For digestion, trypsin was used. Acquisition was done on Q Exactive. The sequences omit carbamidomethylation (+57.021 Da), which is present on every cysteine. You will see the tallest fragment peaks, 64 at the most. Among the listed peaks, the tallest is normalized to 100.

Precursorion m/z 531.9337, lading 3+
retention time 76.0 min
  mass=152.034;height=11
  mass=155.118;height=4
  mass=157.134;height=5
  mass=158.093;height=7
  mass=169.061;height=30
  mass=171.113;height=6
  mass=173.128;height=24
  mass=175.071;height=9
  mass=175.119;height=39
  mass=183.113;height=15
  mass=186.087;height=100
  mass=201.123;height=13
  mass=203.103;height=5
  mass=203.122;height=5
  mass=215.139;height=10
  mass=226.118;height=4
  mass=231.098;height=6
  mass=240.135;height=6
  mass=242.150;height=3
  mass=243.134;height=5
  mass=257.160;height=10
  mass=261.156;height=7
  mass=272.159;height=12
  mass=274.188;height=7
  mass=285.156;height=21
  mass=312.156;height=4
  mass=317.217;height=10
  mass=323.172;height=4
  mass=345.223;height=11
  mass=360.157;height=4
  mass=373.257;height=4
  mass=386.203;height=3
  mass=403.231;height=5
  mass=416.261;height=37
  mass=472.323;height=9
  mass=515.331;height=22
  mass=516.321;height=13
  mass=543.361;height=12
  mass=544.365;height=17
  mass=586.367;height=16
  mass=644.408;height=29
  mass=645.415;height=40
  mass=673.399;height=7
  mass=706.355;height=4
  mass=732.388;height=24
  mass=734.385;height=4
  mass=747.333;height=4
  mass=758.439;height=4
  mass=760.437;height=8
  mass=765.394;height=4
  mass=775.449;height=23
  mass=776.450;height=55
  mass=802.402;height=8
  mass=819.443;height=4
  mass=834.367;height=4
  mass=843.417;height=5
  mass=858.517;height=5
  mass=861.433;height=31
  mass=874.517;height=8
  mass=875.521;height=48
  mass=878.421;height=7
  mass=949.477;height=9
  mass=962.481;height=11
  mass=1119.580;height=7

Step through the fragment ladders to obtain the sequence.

The precursor, m/z 531.9337 with charge state 3+, has neutral mass 1592.779 Da.

y ions, from the C-terminus, starting at water plus a proton (19.018):
y1 175.119: +156.101 = R
y2 274.188: +99.069 = V
y3 345.223: +71.035 = A
y4 416.261: +71.038 = A
y5 515.331: +99.070 = V
y6 586.367: +71.036 = A
y7 673.399: +87.032 = S
y8 760.437: +87.038 = S
y? 1119.580: +359.143 = a gap (residues unknown)
Delta mass, final y ion to intact peptide (MH+): 474.21 = a gap (residues unknown)

Start at 1.007 (a proton) and follow the b series from the N-terminus:
b2 175.071: +174.064 = a gap consistent with S + S
b? 834.367: +659.296 = a gap (residues unknown)

The complement of y 1119.580 lies 300.14 from b 175.071: a gap (residues unknown)

So far the sequence reads <174.064><300.14><359.143>SSAVAAVR, with masses in place of the unread parts.

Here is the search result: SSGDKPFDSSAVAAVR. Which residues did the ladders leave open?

SS accounts for the 174.064 gap (calc. 174.064).
GDK accounts for the 300.14 gap (calc. 300.143).
PFD accounts for the 359.143 gap (calc. 359.148).
Total: 1592.779 Da calculated, 1592.779 Da from the precursor.

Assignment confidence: 99%
Fragment annotation:
175.119 y1
274.188 y2
345.223 y3
416.261 y4
515.331 y5
586.367 y6
673.399 y7
760.437 y8
1119.580 y11
175.071 b2
834.367 b8
158.093 y1-NH3
257.160 y2-NH3
242.150 int(AVA)
360.157 int(PFD)
Apparently also in the isolation window: VTESEILDR (2+, m/z 531.28): b2 201.123, y3 403.231, y6 732.388, y7 861.433, y8 962.481